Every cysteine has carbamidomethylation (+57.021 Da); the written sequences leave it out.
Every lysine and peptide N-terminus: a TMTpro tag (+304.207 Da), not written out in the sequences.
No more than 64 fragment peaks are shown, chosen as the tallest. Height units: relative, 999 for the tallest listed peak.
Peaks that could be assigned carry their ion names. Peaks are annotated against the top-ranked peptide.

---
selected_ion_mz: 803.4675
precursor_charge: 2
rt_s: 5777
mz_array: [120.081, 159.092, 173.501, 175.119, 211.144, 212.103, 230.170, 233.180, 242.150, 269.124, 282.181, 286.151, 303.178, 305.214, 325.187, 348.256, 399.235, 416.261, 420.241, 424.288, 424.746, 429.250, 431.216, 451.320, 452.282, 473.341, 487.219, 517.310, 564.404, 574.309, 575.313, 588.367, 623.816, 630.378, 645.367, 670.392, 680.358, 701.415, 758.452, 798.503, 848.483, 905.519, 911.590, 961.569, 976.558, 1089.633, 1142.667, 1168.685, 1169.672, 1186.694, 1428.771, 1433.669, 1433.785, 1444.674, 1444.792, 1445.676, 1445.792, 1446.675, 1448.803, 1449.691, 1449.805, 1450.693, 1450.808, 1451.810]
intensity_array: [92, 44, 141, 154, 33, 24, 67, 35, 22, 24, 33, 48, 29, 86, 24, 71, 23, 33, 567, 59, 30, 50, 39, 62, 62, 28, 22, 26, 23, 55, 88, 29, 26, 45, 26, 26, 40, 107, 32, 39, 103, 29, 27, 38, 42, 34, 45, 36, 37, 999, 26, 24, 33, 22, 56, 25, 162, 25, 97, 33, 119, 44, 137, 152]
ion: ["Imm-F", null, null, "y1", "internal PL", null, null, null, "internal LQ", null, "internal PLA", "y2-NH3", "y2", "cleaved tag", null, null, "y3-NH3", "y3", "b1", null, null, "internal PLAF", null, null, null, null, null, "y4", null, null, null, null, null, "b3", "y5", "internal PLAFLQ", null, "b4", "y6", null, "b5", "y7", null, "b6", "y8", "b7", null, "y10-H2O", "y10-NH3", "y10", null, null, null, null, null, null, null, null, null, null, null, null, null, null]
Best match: DPLAFLQTLQR
Posterior probability: 0.99
Modified residues: only the fixed ones | Molecular formula: C67[13C]7H121N17[15N]2O20 | Intensity explained: 57% | Source protein: 25/26-hydroxycholesterol 7alpha-hydroxylase (Cyp7b1, A6IHA6) | Location: 63-73 | Precursor neutral mass: 1604.920 Da | Order not shown by the fragments: P2-L3

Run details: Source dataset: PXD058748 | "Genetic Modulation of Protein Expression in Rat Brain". The sample material stems from Rattus norvegicus. Experimental condition: material: whole brain. enzyme=trypsin. Recorded with HCD fragmentation (instrument: Orbitrap Fusion).